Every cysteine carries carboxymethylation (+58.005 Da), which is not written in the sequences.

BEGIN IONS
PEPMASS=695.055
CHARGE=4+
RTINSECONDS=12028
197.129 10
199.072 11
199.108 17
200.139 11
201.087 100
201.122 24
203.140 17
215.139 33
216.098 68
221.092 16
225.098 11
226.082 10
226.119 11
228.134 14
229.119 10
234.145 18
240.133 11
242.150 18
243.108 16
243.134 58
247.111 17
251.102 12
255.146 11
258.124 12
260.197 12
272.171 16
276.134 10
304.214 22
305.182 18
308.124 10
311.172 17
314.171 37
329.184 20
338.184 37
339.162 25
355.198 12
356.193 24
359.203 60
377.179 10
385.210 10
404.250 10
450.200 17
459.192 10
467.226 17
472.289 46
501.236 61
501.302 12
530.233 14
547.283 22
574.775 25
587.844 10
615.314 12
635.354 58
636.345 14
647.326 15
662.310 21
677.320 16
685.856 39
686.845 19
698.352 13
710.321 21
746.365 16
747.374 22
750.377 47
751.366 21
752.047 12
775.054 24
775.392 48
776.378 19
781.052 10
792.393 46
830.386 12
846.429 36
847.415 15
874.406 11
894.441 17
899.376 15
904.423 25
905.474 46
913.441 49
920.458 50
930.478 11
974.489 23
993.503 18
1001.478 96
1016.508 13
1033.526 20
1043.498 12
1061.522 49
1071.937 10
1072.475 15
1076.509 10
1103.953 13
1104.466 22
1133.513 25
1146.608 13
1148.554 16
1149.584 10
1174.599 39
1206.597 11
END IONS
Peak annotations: 272.17 y2, 359.20 y3, 472.29 y4, 635.35 y5, 750.38 y6, 913.44 y7, 1076.51 y8, 1133.51 y9, 830.39 y13²⁺, 1103.95 y17²⁺, 201.09 b2, 314.17 b3, 385.21 b4, 1071.94 b17²⁺, 255.15 y2-NH3, 228.13 y4-NH3²⁺, 530.23 y8-NH3²⁺
Rank 1: AELAWCQEEHKNM(+15.99)GYYDYISPR, high
Mods: oxidation on M13
Monoisotopic mass: 2776.1898 Da
Share of listed intensity explained: 23%
Bonds covered: 13 of 21
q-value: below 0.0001
Precursor neutral mass: 2776.191 Da
Order taken from the database: A1-E2, C6-E9, H10-M13, P21-R22

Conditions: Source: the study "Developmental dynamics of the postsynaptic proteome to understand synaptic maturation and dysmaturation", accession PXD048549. The study's record names Callithrix jacchus and Mus musculus. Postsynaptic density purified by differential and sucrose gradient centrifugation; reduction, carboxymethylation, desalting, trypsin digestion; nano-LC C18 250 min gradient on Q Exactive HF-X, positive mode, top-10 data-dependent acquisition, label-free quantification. Sample conditions: health: normal; time: adult; extract: postsynaptic density fraction. Proteins were proteolysed with trypsin. Run on Q Exactive HF-X, fragmented with HCD.